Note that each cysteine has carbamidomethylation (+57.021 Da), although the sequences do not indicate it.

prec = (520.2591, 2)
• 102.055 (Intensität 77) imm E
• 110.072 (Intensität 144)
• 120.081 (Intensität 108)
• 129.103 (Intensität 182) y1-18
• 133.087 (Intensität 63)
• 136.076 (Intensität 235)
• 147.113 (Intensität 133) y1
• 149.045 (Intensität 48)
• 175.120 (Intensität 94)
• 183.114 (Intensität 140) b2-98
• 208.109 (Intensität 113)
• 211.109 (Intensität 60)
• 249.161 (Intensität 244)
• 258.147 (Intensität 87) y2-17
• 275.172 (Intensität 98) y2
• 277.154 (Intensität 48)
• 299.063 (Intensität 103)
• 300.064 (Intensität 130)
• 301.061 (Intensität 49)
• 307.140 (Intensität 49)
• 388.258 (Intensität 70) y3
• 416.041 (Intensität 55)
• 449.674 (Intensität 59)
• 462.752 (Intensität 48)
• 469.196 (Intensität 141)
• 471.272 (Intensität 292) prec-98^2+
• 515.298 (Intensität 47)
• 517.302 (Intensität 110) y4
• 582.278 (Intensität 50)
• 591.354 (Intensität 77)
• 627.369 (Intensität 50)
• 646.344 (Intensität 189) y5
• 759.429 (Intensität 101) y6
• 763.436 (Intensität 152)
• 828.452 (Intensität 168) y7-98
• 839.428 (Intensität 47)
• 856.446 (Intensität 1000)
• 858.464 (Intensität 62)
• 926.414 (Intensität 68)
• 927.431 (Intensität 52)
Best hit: LS[Phospho]LEEIQK, near certain, 99%
Monoisotopic mass: 1038.4998 Da; Error: +3.7 ppm; Bond coverage: 6 of 7; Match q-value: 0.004; Observed mass: 1038.504 Da; Termini: one end was not made by the enzyme; Stretches of unproven order: L1-S2

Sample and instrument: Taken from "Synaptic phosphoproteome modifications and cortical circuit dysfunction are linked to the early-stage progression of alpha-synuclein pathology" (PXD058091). Sample source (organism): Mus musculus. Cleavage enzyme: trypsin. Mass spectrometer Orbitrap Fusion Lumos, fragmentation HCD.